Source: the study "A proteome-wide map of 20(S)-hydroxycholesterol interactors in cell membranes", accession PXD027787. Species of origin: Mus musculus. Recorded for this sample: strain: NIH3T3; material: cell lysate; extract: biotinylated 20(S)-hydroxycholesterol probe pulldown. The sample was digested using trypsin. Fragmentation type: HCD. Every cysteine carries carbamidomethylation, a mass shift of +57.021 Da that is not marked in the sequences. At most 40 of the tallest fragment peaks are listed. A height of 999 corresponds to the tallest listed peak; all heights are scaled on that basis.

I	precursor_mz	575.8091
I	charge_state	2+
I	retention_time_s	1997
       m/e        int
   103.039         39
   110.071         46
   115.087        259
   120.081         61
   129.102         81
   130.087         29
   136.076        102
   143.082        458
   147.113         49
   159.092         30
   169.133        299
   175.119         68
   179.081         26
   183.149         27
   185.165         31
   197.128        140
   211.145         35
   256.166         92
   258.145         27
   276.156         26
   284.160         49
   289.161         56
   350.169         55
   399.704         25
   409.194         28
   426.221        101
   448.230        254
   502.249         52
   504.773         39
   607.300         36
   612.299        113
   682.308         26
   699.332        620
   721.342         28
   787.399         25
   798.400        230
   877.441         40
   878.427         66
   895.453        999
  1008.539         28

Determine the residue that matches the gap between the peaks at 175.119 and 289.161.
Gap: 114.042 | Match: asparagine (N) | Residue mass: 114.043

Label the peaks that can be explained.
110.071 = Imm-H, 115.087 = a(1)+, 143.082 = b(1)+, 159.092 = Imm-W, 169.133 = internal-PV-CO, 175.119 = y(1)+, 183.149 = internal-LP-CO, 197.128 = internal-PV, 211.145 = internal-LP, 256.166 = b(2)+, 284.160 = internal-PVS, 289.161 = y(2)+, 350.169 = y(5)++, 399.704 = y(6)++, 409.194 = y(3)-NH3+, 426.221 = y(3)+, 448.230 = y(7)++, 504.773 = y(8)++, 607.300 = internal-PVSWH, 612.299 = y(4)+, 682.308 = y(5)-NH3+, 699.332 = y(5)+, 721.342 = internal-PVSWHN, 798.400 = y(6)+, 877.441 = y(7)-H2O+, 878.427 = y(7)-NH3+, 895.453 = y(7)+, 1008.539 = y(8)+

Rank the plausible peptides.
[+43.0058]-VLPVSWHNR
Estimated probability: 0.85
Alternatives: none close

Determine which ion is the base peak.
The m/z 895.453 peak is y(7)+, meaning the last 7 residues (PVSWHNR), charge 1+.

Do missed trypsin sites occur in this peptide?
No missed sites.

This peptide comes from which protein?
Lactadherin (Mfge8, P21956), residues 445 to 453.